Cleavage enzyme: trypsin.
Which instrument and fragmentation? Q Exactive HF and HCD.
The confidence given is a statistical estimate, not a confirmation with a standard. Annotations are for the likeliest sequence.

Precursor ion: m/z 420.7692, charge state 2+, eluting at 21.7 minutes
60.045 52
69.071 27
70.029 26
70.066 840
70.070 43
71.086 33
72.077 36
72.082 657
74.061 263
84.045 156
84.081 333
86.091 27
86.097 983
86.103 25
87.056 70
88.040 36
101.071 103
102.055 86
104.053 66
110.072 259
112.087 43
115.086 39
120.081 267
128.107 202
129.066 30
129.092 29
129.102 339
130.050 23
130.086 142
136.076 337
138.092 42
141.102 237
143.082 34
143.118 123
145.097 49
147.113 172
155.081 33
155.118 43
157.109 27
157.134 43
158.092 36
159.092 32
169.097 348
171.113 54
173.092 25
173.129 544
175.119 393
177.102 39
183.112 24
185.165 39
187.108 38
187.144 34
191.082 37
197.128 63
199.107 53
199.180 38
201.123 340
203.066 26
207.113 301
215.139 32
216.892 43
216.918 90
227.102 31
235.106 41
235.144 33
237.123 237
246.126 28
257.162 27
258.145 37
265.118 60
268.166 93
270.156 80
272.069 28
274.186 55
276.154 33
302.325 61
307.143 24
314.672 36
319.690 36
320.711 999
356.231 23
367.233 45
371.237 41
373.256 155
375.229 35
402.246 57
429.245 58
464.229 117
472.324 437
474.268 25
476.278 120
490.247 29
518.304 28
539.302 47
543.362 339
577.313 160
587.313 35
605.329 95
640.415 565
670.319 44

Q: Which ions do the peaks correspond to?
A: y1 at 175.119, y2 at 274.186, y3 at 373.256, y4 at 472.324, y5 at 543.362, y6 at 640.415, y6^2+ at 320.711, y7^2+ at 371.237, b2 at 201.123, y1-H2O at 157.109, y1-NH3 at 158.092, y2-NH3 at 257.162, y3-NH3 at 356.231, b2-H2O at 183.112, a2 at 173.129, int PA-CO at 141.102, int AV-CO at 143.118, int PA at 169.097, int AV at 171.113, int TP at 199.107, int PAV at 268.166, int PAVV at 367.233, Imm-P at 70.066, Imm-V at 72.082, Imm-T at 74.061, Imm-R-NH3 at 112.087

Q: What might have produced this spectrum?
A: VTPAVVVR
Assignment confidence: near certain

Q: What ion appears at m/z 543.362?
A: The peak at m/z 543.362 is the ion y5, which here means the last 5 residues (AVVVR), charge 1+.

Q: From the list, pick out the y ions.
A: y1, y2, y3, y4, y5, y6 and y7.

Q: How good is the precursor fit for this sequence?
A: Using the theoretical m/z of 420.7687, one obtains an error of +1.1 ppm.

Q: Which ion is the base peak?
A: For m/z 320.711, the assignment is y6^2+: the last 6 residues (PAVVVR), charge 2+.